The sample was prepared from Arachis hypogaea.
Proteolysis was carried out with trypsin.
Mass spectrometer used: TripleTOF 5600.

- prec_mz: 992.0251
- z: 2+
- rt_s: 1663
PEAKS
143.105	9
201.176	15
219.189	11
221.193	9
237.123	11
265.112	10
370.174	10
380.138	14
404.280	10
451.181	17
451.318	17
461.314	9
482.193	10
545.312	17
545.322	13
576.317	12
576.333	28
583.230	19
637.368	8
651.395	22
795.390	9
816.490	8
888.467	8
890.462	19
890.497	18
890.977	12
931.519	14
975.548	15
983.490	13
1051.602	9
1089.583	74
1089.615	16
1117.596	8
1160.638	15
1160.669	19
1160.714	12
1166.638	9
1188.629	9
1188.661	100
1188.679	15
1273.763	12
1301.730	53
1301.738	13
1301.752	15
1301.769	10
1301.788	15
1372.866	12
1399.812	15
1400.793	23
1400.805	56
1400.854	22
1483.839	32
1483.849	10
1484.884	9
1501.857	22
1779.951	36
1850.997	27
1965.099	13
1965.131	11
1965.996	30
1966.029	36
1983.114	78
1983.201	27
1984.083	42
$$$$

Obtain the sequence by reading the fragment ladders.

The 2+ precursor ion, m/z 992.0251, has neutral mass 1982.036 Da.

y-ion ladder, read starting at the C-terminus, from H2O plus a proton (19.018):
y 482.193: +463.175 = residues left unassigned
y 583.230: +101.037 = T
y 795.390: +212.160 = a gap (could be L/I + V, in either order)
The whole peptide (MH+) lies 1187.65 above the last y ion, matching residues left unassigned

b ions read from the N-terminal end; the starting point is a proton (1.007):
b1 461.314: +460.307 = R with the terminal +304.21
b2 576.333: +115.019 = D
b 975.548: +399.215 = residues left unassigned
b 1089.583: +114.035 = N
b 1188.661: +99.078 = V
b 1301.752: +113.091 = L/I
b 1400.805: +99.053 = V
b 1501.857: +101.052 = T
b 1779.951: +278.094 = a gap (could be D + Y, or F + M, or M + M(+15.99), in either order)
b 1850.997: +71.046 = A
From the last b ion up to MH+ less water: 114.04 = N

That gives [+304.2054]-RD[399.215]NVLVT[278.094]AN; these steps do not settle the rest. Leu and Ile weigh the same, so both are written L.

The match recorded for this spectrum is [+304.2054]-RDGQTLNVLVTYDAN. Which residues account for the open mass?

399.215 = GQTL (calculated 399.212)
278.094 = YD (calculated 278.090)
Whole peptide: calculated 1982.038 Da, measured 1982.036.

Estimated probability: 99%
Assigned peaks: 451.181 internal TYDA; 461.314 b1; 482.193 y4; 576.333 b2; 583.230 y5; 795.390 y7; 890.497 b13²⁺; 975.548 b6; 1089.583 b7; 1160.669 a8; 1188.661 b8; 1301.752 b9; 1400.805 b10; 1483.849 b11-H2O; 1501.857 b11; 1779.951 b13; 1850.997 b14